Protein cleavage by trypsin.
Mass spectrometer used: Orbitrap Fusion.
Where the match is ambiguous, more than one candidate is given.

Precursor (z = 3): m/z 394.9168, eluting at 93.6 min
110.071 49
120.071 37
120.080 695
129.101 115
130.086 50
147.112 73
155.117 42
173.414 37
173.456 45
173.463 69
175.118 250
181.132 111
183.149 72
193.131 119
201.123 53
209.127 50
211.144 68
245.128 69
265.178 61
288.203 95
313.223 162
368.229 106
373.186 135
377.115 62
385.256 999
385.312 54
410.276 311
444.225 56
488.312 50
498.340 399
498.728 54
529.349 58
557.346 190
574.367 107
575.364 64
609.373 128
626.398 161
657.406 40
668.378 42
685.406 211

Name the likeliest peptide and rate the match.
* KIAPFQLPIR | secure

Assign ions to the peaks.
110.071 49 n/a
120.071 37 n/a
120.080 695 imm(F)
129.101 115 n/a
130.086 50 n/a
147.112 73 n/a
155.117 42 n/a
173.414 37 n/a
173.456 45 n/a
173.463 69 n/a
175.118 250 y1
181.132 111 n/a
183.149 72 internal LP-CO
193.131 119 y3(2+)
201.123 53 n/a
209.127 50 n/a
211.144 68 internal LP
245.128 69 internal PF
265.178 61 n/a
288.203 95 y2
313.223 162 b3
368.229 106 y3-NH3
373.186 135 internal PFQ
377.115 62 n/a
385.256 999 y3
385.312 54 n/a
410.276 311 b4
444.225 56 internal APFQ
488.312 50 n/a
498.340 399 y4
498.728 54 n/a
529.349 58 a5
557.346 190 b5
574.367 107 n/a
575.364 64 n/a
609.373 128 y5-NH3
626.398 161 y5
657.406 40 a6
668.378 42 b6-NH3
685.406 211 b6

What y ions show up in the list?
y1, y2, y3, y4 and y5.

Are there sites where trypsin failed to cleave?
Yes; the enzyme missed 1, after K1.

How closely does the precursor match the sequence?
We calculate m/z 394.9168, so the error is +0.1 ppm.